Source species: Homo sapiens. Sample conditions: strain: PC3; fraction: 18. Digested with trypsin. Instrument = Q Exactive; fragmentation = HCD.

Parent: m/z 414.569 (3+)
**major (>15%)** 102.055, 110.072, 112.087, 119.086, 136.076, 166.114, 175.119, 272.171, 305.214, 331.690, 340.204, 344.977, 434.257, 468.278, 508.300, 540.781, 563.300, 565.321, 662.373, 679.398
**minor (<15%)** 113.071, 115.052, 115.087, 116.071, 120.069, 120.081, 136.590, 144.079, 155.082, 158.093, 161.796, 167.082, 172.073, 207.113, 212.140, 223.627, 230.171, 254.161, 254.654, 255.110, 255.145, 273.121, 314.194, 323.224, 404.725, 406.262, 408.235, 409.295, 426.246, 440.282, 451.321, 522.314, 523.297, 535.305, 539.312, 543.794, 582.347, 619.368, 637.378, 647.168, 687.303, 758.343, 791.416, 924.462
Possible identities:
1. (tmtpro)-EEPGPRPR: confident, 99%
Mods: a TMTpro tag on the N-terminus
Bond coverage: 5 of 7
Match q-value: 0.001
Observed mass: 1240.685 Da
Order not fixed by the main ion series: G4-R6
Interpreted peaks: immonium E = 102.055, immonium R-NH3 = 112.087, y2++ = 136.590, PG internal = 155.082, y1-NH3 = 158.093, y1 = 175.119, y2-H2O = 254.161, y4-NH3++ = 254.654, y2-NH3 = 255.145, y2 = 272.171, tag ion = 305.214, y6-NH3++ = 331.690, y6++ = 340.204, y7++ = 404.725, a1 = 406.262, PGPR internal = 408.235, b1 = 434.257, y4-NH3 = 508.300, a2 = 535.305, b2 = 563.300, y5-NH3 = 565.321, y5 = 582.347, y6-NH3 = 662.373, y6 = 679.398, y7-NH3 = 791.416